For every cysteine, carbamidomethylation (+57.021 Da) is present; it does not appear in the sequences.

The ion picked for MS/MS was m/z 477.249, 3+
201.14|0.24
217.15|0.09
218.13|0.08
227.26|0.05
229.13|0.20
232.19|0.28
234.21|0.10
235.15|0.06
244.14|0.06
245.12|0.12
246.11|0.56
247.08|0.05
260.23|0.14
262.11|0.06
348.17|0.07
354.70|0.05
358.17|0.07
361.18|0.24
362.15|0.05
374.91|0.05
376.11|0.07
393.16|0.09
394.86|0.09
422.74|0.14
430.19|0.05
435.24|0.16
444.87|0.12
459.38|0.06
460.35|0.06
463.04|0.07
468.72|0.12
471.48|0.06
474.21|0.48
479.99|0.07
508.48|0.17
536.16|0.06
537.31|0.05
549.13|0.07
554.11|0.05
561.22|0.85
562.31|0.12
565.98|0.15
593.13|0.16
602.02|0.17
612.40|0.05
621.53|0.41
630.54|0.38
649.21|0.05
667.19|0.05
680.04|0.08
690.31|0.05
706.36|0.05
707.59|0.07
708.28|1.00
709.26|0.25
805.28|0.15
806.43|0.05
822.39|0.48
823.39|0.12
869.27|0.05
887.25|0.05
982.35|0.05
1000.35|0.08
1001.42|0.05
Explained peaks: 260.23 [y2] | 422.74 [y7++] | 430.19 [y4] | 479.99 [y8++] | 508.48 [y9++] | 565.98 [y10++] | 593.13 [y5] | 621.53 [y11-H2O++] | 630.54 [y11++] | 680.04 [y12++] | 1000.35 [b9] | 1001.42 [b9 isotope]
Interpretation: AVEDGDHIYGIIK, probability 0.99
Chemical formula: C64H100N16O21
Cleavages seen: 9 of 12
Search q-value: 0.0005
Species: Bacillus subtilis
Neutral mass: 1428.725 Da

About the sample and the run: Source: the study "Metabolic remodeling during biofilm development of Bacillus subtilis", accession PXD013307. This sample is of Bacillus subtilis subsp. subtilis NCIB 3610 = ATCC 6051 = DSM 10 origin. Sample conditions: strain: NCIB 3610; material: pellicle biofilm cells; time: 28 h. The peptides come from proteins digested with trypsin. The data were collected using HCD fragmentation. Expect fragment mass errors of up to 0.5 m/z.